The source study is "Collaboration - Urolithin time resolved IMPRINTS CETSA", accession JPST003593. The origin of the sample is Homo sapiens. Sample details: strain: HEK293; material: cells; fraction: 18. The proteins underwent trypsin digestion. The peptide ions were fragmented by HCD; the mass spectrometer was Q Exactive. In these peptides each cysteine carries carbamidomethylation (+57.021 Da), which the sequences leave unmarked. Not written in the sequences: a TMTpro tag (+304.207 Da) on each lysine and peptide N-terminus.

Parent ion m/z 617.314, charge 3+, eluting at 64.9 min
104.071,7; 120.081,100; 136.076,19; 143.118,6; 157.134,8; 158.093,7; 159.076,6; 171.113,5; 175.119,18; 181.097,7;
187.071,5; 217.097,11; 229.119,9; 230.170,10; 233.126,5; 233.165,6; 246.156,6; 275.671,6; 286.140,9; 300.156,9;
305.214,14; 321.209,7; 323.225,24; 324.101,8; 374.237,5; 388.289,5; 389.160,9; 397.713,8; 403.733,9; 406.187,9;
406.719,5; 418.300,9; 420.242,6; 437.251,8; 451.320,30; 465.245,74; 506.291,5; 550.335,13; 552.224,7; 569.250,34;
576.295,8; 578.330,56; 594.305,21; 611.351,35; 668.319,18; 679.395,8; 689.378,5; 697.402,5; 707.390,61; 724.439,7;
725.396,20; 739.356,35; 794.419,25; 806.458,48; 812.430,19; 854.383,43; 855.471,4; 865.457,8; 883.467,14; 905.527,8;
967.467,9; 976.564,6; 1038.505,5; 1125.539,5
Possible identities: {"CIFSAIDAVYCAR": 0.99}
Mods: only the fixed ones | Matched intensity: 69% | Protein's organism: Homo sapiens | Precursor neutral mass: 1848.920 Da | Stretches of unproven order: none
Annotation: {"120.08": "Imm-F", "136.08": "Imm-Y", "143.12": "int. AV-CO", "158.09": "y1-NH3", "159.08": "int. SA", "171.11": "int. AV", "175.12": "y1", "187.07": "int. DA", "229.12": "int. ID", "246.16": "y2", "286.14": "int. DAV", "300.16": "int. AID", "305.21": "cleaved tag", "324.10": "int. YC", "389.16": "y3-NH3", "406.19": "y3", "437.25": "a1", "465.25": "b1", "550.34": "a2", "552.22": "y4-NH3", "569.25": "y4", "578.33": "b2", "668.32": "y5", "697.40": "a3", "707.39": "b3-H2O", "725.40": "b3", "739.36": "y6", "794.42": "b4-H2O", "812.43": "b4", "854.38": "y7", "855.47": "a5", "865.46": "b5-H2O", "883.47": "b5", "967.47": "y8", "1038.51": "y9", "1125.54": "y10"}